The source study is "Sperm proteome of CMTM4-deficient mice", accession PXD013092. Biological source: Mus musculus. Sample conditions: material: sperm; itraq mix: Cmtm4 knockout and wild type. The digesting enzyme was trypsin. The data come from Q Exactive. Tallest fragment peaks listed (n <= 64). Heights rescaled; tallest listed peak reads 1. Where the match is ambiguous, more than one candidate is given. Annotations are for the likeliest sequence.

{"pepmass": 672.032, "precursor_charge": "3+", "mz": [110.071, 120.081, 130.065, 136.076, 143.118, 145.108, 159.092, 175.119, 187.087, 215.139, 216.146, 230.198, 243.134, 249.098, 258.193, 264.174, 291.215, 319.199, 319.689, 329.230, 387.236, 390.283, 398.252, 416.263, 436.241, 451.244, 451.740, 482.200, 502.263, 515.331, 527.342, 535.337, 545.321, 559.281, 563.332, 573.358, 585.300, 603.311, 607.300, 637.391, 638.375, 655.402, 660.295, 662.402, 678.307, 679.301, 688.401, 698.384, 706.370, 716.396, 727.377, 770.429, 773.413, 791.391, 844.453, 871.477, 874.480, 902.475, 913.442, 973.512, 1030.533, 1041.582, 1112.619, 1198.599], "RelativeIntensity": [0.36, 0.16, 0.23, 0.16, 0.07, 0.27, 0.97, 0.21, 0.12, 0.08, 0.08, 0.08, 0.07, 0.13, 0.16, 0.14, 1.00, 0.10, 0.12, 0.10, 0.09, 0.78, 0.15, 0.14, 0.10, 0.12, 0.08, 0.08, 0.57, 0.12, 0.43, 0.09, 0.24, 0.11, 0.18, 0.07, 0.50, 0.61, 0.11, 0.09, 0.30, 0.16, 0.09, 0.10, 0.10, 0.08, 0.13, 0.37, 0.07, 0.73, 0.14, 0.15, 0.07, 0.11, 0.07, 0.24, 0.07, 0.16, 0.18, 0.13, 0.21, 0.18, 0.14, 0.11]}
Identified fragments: immonium H = 110.071, tag ion = 145.108, immonium W = 159.092, int. TL = 215.139, a1 = 230.198, b1 = 258.193, y3++ = 264.174, y1 = 291.215, y4-NH3++ = 319.689, b2 = 387.236, y2 = 390.283, y6++ = 436.241, int. TDQH = 482.200, b3 = 502.263, y3 = 527.342, b4-H2O = 585.300, b4 = 603.311, y4-H2O = 637.391, y4-NH3 = 638.375, y4 = 655.402, a5 = 688.401, b5-H2O = 698.384, b5 = 716.396, y5 = 770.429, y6 = 871.477, a6 = 874.480, b6 = 902.475, b7 = 973.512, b8 = 1030.533, y8 = 1041.582, y9 = 1112.619
Peptide call: (itraq4)-LEDTLWAGLTDQHVK(itraq4) 0.99
Theoretical neutral mass: 2013.0775 Da; Backbone bonds with an ion: 14 of 14; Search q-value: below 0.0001; Protein: 3-ketoacyl-CoA thiolase, mitochondrial (Acaa2, Q8BWT1); Protein positions: 144-158; Order not shown by the fragments: none